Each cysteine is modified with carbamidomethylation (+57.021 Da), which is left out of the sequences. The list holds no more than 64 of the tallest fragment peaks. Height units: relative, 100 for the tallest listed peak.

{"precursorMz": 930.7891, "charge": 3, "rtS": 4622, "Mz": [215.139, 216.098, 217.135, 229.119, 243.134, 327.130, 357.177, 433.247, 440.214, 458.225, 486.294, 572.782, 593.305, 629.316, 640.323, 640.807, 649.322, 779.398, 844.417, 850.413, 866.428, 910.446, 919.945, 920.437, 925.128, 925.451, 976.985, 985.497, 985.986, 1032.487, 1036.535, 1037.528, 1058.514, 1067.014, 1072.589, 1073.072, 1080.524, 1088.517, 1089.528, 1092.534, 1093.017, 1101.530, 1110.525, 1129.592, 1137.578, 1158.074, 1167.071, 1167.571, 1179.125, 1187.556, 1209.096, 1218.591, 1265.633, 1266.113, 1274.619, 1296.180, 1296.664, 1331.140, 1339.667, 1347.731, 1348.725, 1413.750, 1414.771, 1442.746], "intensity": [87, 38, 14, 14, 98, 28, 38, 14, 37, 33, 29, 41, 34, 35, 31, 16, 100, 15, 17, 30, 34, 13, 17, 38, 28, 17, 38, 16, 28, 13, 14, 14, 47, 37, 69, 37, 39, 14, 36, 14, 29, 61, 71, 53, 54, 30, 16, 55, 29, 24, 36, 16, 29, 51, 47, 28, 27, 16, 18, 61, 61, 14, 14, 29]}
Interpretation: IENTLSYITTELDEREREEFFR
Conf.: fairly confident, 90%
Competing matches: none close
Molecular formula: C122H188N32O43; Monoisotopic mass: 2789.3508 Da; Error: -1.9 ppm; Bonds covered: 8 of 21; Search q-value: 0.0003; Neutral mass: 2789.345 Da; Stretches of unproven order: I1-E2, I8-E11, L12-D13, E14-R22
Fragment assignments:
a2 215.14
internal NT 216.10
internal LD 229.12
b2 243.13
b3 357.18
b4-18 440.21
b4 458.23
b6-18 640.32
y9-17(2+) 640.81
y9(2+) 649.32
y6-17 866.43
y14-18(2+) 919.95
y14-17(2+) 920.44
parent-17(3+) 925.13
y15-17(2+) 976.99
y15(2+) 985.50
y16-17(2+) 1058.51
y16(2+) 1067.01
b18-17(2+) 1088.52
y17-18(2+) 1101.53
y17(2+) 1110.53
y18-18(2+) 1158.07
y18(2+) 1167.07
y19-17(2+) 1209.10
b11 1265.63
y20-17(2+) 1266.11
y20(2+) 1274.62

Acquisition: Source organism: Dreissena polymorpha. The proteins had been digested by trypsin. Instrument for these spectra: Q Exactive HF.